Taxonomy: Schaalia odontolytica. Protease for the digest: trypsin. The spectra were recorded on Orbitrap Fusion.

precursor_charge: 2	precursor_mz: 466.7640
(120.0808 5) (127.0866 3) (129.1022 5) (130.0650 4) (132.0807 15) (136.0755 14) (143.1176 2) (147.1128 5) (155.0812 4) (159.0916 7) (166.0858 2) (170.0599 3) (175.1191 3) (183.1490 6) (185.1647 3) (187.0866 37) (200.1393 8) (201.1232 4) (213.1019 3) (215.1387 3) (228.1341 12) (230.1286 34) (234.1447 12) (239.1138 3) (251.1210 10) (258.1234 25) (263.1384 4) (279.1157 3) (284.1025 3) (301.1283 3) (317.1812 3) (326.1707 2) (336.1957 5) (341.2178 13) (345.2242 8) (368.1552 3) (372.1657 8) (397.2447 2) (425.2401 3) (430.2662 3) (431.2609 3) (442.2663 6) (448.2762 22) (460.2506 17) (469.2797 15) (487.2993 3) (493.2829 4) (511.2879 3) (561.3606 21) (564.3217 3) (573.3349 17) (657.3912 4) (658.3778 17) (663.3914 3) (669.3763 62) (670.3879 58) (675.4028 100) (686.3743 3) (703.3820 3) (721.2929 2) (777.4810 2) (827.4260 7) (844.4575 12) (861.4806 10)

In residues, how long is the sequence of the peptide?
It has 8 residues.

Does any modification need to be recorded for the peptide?
No, there is none to report.

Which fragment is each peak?
y1-H2O at 129.1022; y1 at 147.1128; imm W at 159.0916; int(NL-CO) at 200.1393; int(IT) at 215.1387; int(NL) at 228.1341; a2 at 230.1286; y2 at 234.1447; b2 at 258.1234; int(WN) at 301.1283; y3-H2O at 317.1812; int(NLI) at 341.2178; b3 at 372.1657; y4-H2O at 430.2662; int(NLIT) at 442.2663; y4 at 448.2762; y5 at 561.3606; y6-H2O at 657.3912; y6-NH3 at 658.3778; y6 at 675.4028; y7-NH3 at 844.4575; y7 at 861.4806

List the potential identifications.
AWNLITSK
Confidence in the match: 99%

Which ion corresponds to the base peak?
Assignment for m/z 675.4028: y6, i.e. the last 6 residues (NLITSK), charge 1+.

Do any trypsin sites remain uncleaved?
No missed sites.

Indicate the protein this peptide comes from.
ABC transporter substrate-binding protein (APY09_03500, A0A0V8RZI8), residues 119 to 126; number of other genes with the same peptide: 2.

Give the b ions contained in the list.
b2 and b3.